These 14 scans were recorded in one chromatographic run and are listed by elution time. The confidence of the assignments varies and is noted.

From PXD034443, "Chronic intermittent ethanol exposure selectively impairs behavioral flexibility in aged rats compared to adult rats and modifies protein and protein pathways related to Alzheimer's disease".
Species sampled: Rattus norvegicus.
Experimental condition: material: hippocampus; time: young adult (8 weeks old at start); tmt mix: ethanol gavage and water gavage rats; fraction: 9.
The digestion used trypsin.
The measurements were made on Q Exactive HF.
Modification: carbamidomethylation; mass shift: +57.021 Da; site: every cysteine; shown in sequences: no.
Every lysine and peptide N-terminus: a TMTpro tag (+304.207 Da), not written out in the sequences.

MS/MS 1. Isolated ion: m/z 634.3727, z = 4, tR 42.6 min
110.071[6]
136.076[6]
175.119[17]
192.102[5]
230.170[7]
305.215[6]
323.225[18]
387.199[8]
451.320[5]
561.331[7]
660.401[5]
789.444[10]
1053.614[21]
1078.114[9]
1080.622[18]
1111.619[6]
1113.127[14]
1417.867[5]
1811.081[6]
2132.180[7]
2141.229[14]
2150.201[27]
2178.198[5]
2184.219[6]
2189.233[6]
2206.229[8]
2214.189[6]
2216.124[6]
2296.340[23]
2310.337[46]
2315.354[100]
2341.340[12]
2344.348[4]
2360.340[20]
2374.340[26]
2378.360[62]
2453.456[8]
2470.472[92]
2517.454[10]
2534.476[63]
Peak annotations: 2534.476 = prec, 1053.614 = y6, 2360.340 = b13, 175.119 = y1, 789.444 = b5, 1078.114 = y13-H2O++, 387.199 = y3, 561.331 = b3, 110.071 = imm. H, 1811.081 = y10-CH4SO, 305.215 = cleaved tag, 660.401 = b4, 1417.867 = b8-CH4SO
ID: GQAVELM(+15.99)KPHKPDR [0.90]
Matched intensity: 25%; Order taken from the database: G1-A3, L6-K8, P9-K11, P12-D13

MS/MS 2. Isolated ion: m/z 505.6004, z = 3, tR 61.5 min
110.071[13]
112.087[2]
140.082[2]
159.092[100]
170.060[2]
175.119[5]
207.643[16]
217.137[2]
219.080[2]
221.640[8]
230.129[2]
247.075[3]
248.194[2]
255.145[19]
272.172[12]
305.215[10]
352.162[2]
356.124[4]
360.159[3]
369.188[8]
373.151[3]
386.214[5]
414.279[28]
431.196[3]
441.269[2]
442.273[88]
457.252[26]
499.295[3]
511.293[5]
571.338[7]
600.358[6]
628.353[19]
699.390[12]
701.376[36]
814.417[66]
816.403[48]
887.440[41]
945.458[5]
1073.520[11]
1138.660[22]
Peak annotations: 159.092 = imm. W, 442.273 = b1, 814.417 = b4, 816.403 = y7, 887.440 = y8, 701.376 = y6, 414.279 = a1, 457.252 = y4, 255.145 = y2-NH3, 628.353 = b2, 110.071 = imm. H, 699.390 = b3, 272.172 = y2, 1073.520 = y9, 305.215 = cleaved tag, 221.640 = b1++, 369.188 = y3-NH3, 600.358 = a2, 945.458 = b5, 175.119 = y1, 386.214 = y3, 373.151 = internal WAD, 360.159 = internal DML, 431.196 = internal ADML, 247.075 = internal DM, 112.087 = imm. R-NH3, 219.080 = internal DM-CO
ID: HWADMLANPR [0.99]
Matched intensity: 89%; Order taken from the database: none

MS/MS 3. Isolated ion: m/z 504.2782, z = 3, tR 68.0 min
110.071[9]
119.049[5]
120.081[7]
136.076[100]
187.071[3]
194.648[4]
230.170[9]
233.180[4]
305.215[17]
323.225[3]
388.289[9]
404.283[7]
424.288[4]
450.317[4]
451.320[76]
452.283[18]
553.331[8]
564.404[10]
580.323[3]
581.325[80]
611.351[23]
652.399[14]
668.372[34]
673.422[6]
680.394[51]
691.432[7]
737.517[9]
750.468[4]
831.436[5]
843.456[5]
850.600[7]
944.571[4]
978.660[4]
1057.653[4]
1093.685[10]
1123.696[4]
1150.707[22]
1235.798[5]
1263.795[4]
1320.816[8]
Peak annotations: 136.076 = imm. Y, 581.325 = b2, 451.320 = y1, 680.394 = b3, 668.372 = y3, 611.351 = y2, 452.283 = b1, 305.215 = cleaved tag, 652.399 = a3, 553.331 = a2, 120.081 = imm. F, 831.436 = y4, 843.456 = b4, 424.288 = a1
ID: FEVYGCK [0.99]
Matched intensity: 73%; Order taken from the database: none

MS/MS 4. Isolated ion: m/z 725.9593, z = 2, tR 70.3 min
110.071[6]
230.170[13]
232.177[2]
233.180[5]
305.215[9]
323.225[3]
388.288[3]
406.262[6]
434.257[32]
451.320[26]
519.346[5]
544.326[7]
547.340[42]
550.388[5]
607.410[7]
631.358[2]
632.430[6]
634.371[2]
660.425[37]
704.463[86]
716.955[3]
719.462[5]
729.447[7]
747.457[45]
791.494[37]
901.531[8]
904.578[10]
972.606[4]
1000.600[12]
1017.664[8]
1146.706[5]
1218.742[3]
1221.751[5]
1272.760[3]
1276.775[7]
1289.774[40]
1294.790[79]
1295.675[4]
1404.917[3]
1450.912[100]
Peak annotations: 1450.912 = prec, 704.463 = y4, 747.457 = b4, 547.340 = b2, 791.494 = y5, 660.425 = b3, 434.257 = b1, 451.320 = y1, 1000.600 = b7, 904.578 = y6, 305.215 = cleaved tag, 901.531 = b6, 1017.664 = y7, 729.447 = b4-H2O, 607.410 = y3, 632.430 = a3, 406.262 = a1, 519.346 = a2, 550.388 = y2, 719.462 = a4, 972.606 = a7, 716.955 = prec-H2O++
ID: ELLSPGVK [0.99]
Matched intensity: 72%; Order taken from the database: none

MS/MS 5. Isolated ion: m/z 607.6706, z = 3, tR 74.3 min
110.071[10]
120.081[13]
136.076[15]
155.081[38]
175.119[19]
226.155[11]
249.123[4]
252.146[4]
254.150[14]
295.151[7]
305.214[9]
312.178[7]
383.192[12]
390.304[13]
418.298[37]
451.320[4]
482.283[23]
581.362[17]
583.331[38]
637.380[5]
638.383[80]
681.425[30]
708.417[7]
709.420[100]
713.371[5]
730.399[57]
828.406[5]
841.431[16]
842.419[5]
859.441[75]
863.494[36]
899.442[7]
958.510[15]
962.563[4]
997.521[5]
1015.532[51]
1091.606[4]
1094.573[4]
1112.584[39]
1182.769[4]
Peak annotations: 709.420 = b4, 638.383 = b3, 859.441 = y7, 730.399 = y6, 1015.532 = y9, 1112.584 = y10, 583.331 = y5, 155.081 = internal PG, 418.298 = b1, 863.494 = b6, 681.425 = a4, 482.283 = y4, 175.119 = y1, 581.362 = b2, 841.431 = y7-H2O, 958.510 = y8, 136.076 = imm. Y, 254.150 = internal PGV, 390.304 = a1, 120.081 = imm. F, 383.192 = internal PGVE, 110.071 = imm. H, 305.214 = cleaved tag, 312.178 = y2, 295.151 = y2-NH3, 842.419 = y7-NH3, 997.521 = y9-H2O, 713.371 = y6-NH3, 249.123 = internal FT, 1094.573 = y10-H2O, 1091.606 = b8, 962.563 = b7
ID: IYGAPGVEFTGLHR [0.99]
Matched intensity: 94%; Order taken from the database: G11-L12

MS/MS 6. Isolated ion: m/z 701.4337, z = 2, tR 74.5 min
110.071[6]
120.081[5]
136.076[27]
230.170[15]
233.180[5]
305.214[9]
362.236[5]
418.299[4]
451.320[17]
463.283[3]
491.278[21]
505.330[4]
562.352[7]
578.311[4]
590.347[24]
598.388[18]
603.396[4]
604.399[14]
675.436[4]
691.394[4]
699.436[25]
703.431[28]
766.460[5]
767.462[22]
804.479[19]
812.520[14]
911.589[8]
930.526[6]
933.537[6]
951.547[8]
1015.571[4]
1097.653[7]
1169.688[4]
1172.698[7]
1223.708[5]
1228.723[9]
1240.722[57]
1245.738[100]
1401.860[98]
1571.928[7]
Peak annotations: 1401.860 = prec, 703.431 = b4, 699.436 = y3, 590.347 = b3, 491.278 = b2, 804.479 = b5, 598.388 = y2, 451.320 = y1, 812.520 = y4, 305.214 = cleaved tag, 951.547 = b6, 911.589 = y5, 562.352 = a3, 933.537 = b6-H2O, 120.081 = imm. F, 362.236 = b1, 675.436 = a4, 463.283 = a2
ID: GEVLTFK [0.99]
Matched intensity: 50%; Order taken from the database: none

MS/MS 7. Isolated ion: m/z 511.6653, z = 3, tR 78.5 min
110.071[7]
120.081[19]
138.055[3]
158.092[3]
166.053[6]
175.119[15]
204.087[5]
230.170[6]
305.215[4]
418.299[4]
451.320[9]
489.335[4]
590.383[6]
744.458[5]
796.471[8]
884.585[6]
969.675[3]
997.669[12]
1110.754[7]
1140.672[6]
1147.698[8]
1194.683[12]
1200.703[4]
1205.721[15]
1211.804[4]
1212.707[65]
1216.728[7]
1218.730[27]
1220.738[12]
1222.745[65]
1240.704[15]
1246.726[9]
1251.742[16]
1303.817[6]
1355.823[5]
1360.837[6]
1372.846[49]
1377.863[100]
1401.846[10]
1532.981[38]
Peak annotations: 1532.981 = prec, 120.081 = imm. F, 175.119 = y1, 997.669 = b3, 796.471 = y6, 1110.754 = b4, 884.585 = b2, 1211.804 = b5, 305.215 = cleaved tag, 158.092 = y1-NH3, 969.675 = a3
ID: KFLLTFR [0.90]
Matched intensity: 20%; Order taken from the database: none

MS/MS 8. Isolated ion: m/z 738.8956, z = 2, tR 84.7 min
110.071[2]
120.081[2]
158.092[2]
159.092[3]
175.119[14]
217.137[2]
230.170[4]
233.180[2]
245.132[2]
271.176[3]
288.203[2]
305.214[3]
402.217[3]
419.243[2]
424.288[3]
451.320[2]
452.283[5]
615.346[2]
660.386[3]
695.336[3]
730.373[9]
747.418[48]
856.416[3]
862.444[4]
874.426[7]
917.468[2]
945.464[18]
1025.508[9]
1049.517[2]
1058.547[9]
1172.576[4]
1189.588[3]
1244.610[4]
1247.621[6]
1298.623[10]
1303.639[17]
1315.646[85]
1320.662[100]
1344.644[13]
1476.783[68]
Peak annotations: 1476.783 = prec, 747.418 = y7, 945.464 = b6, 175.119 = y1, 1025.508 = y9, 1058.547 = b7, 730.373 = b3, 874.426 = b5, 452.283 = b1, 862.444 = y8, 660.386 = y6, 305.214 = cleaved tag, 402.217 = y3-NH3, 1189.588 = b8, 271.176 = y2-NH3, 424.288 = a1, 856.416 = b5-H2O, 158.092 = y1-NH3, 615.346 = b2, 917.468 = a6, 419.243 = y3, 288.203 = y2, 120.081 = imm. F
ID: FYDSGAIMLR [0.99]
Matched intensity: 47%; Order taken from the database: none

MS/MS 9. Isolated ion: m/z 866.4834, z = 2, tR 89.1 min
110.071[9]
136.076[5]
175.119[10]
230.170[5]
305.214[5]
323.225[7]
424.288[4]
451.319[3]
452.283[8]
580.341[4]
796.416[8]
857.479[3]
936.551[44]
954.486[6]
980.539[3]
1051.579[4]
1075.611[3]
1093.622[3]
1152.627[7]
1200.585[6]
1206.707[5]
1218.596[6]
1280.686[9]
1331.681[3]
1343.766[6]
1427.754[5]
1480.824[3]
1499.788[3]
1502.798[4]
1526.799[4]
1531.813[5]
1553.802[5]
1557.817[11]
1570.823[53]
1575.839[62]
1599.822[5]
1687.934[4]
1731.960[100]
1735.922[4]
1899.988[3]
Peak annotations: 1731.960 = prec, 936.551 = y8, 175.119 = y1, 1280.686 = y11, 796.416 = b4, 452.283 = b1, 1152.627 = y10, 954.486 = b6, 1200.585 = b8-H2O, 1218.596 = b8, 305.214 = cleaved tag, 136.076 = imm. Y, 1051.579 = y9, 580.341 = b2, 424.288 = a1, 857.479 = prec-H2O++, 1331.681 = b9
ID: FQTDGTYTLIIR [0.99]
Matched intensity: 52%; Order taken from the database: G5-T6, Y7-T8

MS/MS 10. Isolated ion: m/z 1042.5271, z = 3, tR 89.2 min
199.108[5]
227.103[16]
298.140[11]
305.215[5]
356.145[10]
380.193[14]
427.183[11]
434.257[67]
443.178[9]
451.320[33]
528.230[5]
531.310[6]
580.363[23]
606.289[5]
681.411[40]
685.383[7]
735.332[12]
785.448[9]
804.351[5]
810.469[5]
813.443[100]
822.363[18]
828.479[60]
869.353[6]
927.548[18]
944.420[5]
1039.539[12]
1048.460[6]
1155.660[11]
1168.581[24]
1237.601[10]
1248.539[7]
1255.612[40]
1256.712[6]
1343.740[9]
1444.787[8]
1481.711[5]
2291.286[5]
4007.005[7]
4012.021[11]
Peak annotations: 813.443 = b5, 434.257 = b1, 828.479 = y4, 681.411 = y3, 1255.612 = b9, 451.320 = y1, 1168.581 = b8, 580.363 = y2, 927.548 = y5, 227.103 = internal PE, 380.193 = internal PPGQ, 1039.539 = b7, 1155.660 = y7, 427.183 = internal PEAE, 298.140 = internal PEA, 356.145 = internal PEE, 1237.601 = b9-H2O, 785.448 = a5, 443.178 = internal PEES, 1343.740 = y9, 1444.787 = y10, 685.383 = b4, 1256.712 = y8, 531.310 = b2, 1481.711 = b11, 305.215 = cleaved tag, 810.469 = y4-H2O, 528.230 = internal PEAET, 199.108 = internal PE-CO, 606.289 = internal PPGQPE
ID: EPPGQPEESPEAETSTLDVFTEK [0.99]
Matched intensity: 88%; Order taken from the database: P3-G4, P6-E7, P10-E11, A12-E13, L17-D18

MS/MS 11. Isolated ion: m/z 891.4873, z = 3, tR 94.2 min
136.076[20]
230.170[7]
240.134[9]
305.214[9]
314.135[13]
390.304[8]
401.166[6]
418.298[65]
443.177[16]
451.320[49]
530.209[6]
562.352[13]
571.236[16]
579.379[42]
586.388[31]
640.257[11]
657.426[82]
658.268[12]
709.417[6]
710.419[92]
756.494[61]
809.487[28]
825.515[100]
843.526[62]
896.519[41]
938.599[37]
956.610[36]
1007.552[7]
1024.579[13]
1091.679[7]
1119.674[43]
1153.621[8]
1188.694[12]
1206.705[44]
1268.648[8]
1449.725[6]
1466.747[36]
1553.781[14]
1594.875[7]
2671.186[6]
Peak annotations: 825.515 = b6-H2O, 710.419 = y3, 657.426 = b4, 418.298 = b1, 843.526 = b6, 756.494 = b5, 451.320 = y1, 1206.705 = b9, 1119.674 = b8, 579.379 = y2, 896.519 = y5, 938.599 = b7-H2O, 956.610 = b7, 1466.747 = y10, 586.388 = b3, 809.487 = y4, 136.076 = imm. Y, 443.177 = internal PTDE, 571.236 = internal PTDEQ, 1553.781 = y11, 1024.579 = y6, 314.135 = internal PTD, 562.352 = y2-NH3, 658.268 = internal PTDEQS, 1188.694 = b9-H2O, 305.214 = cleaved tag, 240.134 = internal PAA, 1153.621 = y7, 1268.648 = y8, 390.304 = a1, 1091.679 = a8, 1007.552 = y6-NH3, 1449.725 = y10-NH3, 401.166 = internal SPTD
ID: LPAAVSLYSPTDEQSVMQK [0.99]
Matched intensity: 96%; Order taken from the database: P2-A3, P10-T11

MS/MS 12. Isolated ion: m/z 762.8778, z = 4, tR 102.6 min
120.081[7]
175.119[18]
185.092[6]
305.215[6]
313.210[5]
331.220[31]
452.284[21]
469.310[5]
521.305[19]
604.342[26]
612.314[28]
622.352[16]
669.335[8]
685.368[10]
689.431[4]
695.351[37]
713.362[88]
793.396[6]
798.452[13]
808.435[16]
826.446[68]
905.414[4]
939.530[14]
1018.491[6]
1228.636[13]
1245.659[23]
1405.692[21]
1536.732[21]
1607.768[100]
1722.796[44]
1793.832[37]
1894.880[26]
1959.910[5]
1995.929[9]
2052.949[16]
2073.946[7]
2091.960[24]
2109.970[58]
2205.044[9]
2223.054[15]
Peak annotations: 1607.768 = y13, 713.362 = b3, 826.446 = b4, 2109.970 = y19, 1722.796 = y14, 695.351 = b3-H2O, 1793.832 = y15, 331.220 = y2, 612.314 = b2, 1894.880 = y16, 2091.960 = y19-H2O, 1245.659 = y10, 1405.692 = y11, 1536.732 = y12, 452.284 = b1, 175.119 = y1, 808.435 = b4-H2O, 2052.949 = y18, 2223.054 = y20, 939.530 = b5, 1228.636 = y10-NH3, 798.452 = a4, 685.368 = a3, 2205.044 = y20-H2O, 1995.929 = y17, 120.081 = imm. F, 793.396 = y6, 1018.491 = y8-NH3, 305.215 = cleaved tag, 313.210 = y2-H2O, 905.414 = y7-NH3
ID: FCTLLGGTTADAMCPILEFEADRR [0.99]
Matched intensity: 89%; Order taken from the database: P15-E18, F19-D22

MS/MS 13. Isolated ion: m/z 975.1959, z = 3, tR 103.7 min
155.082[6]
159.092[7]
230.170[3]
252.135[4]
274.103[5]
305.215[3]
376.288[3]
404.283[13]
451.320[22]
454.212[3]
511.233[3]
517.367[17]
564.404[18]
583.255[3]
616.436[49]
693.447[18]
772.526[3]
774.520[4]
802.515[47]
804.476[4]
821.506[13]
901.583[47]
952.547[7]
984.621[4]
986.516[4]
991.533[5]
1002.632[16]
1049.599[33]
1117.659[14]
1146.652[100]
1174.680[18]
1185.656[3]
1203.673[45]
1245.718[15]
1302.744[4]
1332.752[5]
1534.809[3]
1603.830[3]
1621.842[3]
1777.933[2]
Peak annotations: 1146.652 = y7, 616.436 = b3, 802.515 = b4, 901.583 = b5, 1203.673 = y8, 1049.599 = y6, 451.320 = y1, 693.447 = y3, 564.404 = y2, 1174.680 = b8, 517.367 = b2, 1002.632 = b6, 1245.718 = b9, 1117.659 = b7, 821.506 = y4, 404.283 = b1, 952.547 = y5, 159.092 = imm. W, 155.082 = internal GP, 274.103 = internal TDG, 1332.752 = b10, 252.135 = internal GPP, 774.520 = a4, 804.476 = y4-NH3, 984.621 = b6-H2O, 1302.744 = y9, 454.212 = internal PPMQ, 1621.842 = b13, 583.255 = internal PPMQE, 1534.809 = b12, 1185.656 = y8-H2O, 305.215 = cleaved tag, 1603.830 = b13-H2O, 376.288 = a1, 1777.933 = b15
ID: VLVWVTDGASSDSVGPPMQELK [0.99]
Matched intensity: 97%; Order taken from the database: S11-D12

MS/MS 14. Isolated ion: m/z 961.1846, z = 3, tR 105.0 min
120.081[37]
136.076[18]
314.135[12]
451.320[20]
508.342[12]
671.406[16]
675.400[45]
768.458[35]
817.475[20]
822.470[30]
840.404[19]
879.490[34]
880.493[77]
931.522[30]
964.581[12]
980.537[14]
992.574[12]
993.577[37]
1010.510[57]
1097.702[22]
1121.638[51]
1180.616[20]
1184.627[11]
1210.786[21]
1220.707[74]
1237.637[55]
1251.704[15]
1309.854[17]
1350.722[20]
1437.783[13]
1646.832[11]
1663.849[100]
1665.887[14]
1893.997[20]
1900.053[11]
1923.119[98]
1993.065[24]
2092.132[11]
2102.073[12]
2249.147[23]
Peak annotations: 675.400 = b4, 120.081 = imm. F, 879.490 = b6, 822.470 = b5, 136.076 = imm. Y, 964.581 = a7, 992.574 = b7
ID: ELGAFGLQVPSELGGLGLSNTQYAR [0.60]; alternatively none of these [0.40]